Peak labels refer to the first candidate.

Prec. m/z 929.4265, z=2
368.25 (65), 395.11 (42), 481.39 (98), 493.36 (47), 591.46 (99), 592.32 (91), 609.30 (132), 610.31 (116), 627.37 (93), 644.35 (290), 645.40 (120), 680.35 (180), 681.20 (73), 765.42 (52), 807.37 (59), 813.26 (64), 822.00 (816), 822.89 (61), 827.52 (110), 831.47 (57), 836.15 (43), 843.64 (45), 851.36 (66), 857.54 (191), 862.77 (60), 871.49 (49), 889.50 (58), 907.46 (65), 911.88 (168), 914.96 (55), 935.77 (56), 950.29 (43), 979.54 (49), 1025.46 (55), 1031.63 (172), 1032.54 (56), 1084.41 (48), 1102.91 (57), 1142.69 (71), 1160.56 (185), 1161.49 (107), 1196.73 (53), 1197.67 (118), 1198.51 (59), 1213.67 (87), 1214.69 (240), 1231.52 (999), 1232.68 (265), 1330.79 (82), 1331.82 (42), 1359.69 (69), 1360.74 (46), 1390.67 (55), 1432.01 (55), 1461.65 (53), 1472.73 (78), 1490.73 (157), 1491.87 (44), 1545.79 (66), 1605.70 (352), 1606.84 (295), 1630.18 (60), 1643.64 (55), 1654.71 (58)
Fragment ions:
| m/z | ion |
|---|---|
| 368.25 | y3 |
| 481.39 | y4 |
| 644.35 | y5 |
| 871.49 | y7 |
| 1031.63 | y8 |
| 1160.56 | y9 |
| 1231.52 | y10 |
| 1330.79 | y11 |
| 1545.79 | y13 |
| 822.00 | y14++ |
| 857.54 | y15++ |
| 627.37 | b7 |
| 827.52 | b9 |
| 1214.69 | b12 |
| 1490.73 | b14 |
| 1605.70 | b15 |
| 1142.69 | y9-H2O |
| 1213.67 | y10-H2O |
| 609.30 | b7-H2O |
| 680.35 | b8-H2O |
| 1084.41 | b11-NH3 |
| 1196.73 | b12-H2O |
| 1197.67 | b12-NH3 |
| 1359.69 | b13-H2O |
| 1472.73 | b14-H2O |
| 645.40 | y5 M+1 |
| 681.20 | b8-H2O M+1 |
| 1032.54 | y8 M+1 |
| 1161.49 | y9 M+1 |
| 1198.51 | b12-NH3 M+1 |
| 1232.68 | y10 M+1 |
| 1331.82 | y11 M+1 |
| 1491.87 | b14 M+1 |
| 1606.84 | b15 M+1 |
Potential peptides:
1) GSAPNTVAEC(cam)NIYLDPH	99%
Mods: carbamidomethylation on C10
Calculated monoisotopic mass: 1856.8363 Da
Bonds covered: 12 of 16
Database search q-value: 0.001
Source protein: Inosineuridine preferring nucleoside hydrolase family protein (ACA1_101060, L8GG65)
Position in protein: 191-207
Taxon: Acanthamoeba castellanii
Observed mass: 1856.838 Da

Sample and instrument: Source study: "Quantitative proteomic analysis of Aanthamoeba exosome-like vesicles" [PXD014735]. The biological source of the sample is Acanthamoeba castellanii. EVs isolated from cell-free PYG culture medium by centrifugation and exosome isolation reagent; 10 µg protein reduced, alkylated, trypsin digested in solution, desalted; nanoLC-LTQ-Orbitrap, CID, label-free. The sample: strain: ATCC 30010; material: extracellular vesicles from culture supernatant; medium: PYG medium (proteose peptone yeast extract glucose); extract: exosome-like vesicle protein, trypsin digest, desalted. Protein cleavage by trypsin. Data were collected with CID fragmentation on LTQ Orbitrap. The fragment scans are low resolution (about ±0.5 m/z).